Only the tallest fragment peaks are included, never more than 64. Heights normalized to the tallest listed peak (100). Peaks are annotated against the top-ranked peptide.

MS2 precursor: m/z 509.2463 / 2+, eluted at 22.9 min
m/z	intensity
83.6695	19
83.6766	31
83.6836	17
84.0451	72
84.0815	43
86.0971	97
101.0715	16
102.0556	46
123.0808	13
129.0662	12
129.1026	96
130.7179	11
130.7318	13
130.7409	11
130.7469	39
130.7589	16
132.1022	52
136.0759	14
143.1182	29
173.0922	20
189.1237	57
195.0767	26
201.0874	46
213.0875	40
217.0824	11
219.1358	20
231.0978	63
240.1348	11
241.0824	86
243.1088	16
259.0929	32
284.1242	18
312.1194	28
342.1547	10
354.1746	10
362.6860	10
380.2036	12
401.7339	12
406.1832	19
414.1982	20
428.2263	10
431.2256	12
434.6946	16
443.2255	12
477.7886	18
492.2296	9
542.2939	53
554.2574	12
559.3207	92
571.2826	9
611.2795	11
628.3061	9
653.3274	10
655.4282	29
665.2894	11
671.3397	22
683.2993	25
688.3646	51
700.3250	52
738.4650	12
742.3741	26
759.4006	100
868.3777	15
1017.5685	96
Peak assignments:
- 132.1022: y1 +L
- 189.1237: y2 +G
- 431.2256: y4 +NQ
- 559.3207: y5 +K
- 688.3646: y6 +E
- 759.4006: y7 +A
- 380.2036: y7++
- 259.0929: b2 +EE
- 414.1982: y4-NH3
- 542.2939: y5-NH3
- 671.3397: y6-NH3
- 742.3741: y7-NH3
- 241.0824: b2-H2O
- 312.1194: b3-H2O
- 683.2993: b6-H2O
- 342.1547: b6-H2O++
- 406.1832: b7-H2O++
- 868.3777: b8-H2O
- 434.6946: b8-H2O++
- 102.0556: a1
- 231.0978: a2
- 173.0922: int. EA-CO
- 201.0874: int. EA
- 243.1088: int. NQ
- 428.2263: int. KNQG
- 443.2255: int. AEKN
- 84.0451: imm E-H2O
- 84.0815: imm K-NH3
- 86.0971: imm L/I
- 101.0715: imm Q
Best match: EEAEKNQGL
Reliability: 99%
Theoretical neutral mass: 1016.4775 Da; Error: +0.6 ppm; Share of listed intensity explained: 61%; Backbone bonds with an ion: 6 of 8; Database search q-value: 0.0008; Measured neutral mass: 1016.478 Da; Order not fixed by the main ion series: N6-Q7

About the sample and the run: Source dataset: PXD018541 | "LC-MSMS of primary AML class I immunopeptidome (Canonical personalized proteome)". In terms of species, the sample is from Homo sapiens. Sample conditions: material: xenograft tumor from NSG mouse; clinical group: acute myeloid leukemia; extract: MHC class I peptides. Enzyme: none (no digestion step). Spectra from Q Exactive HF.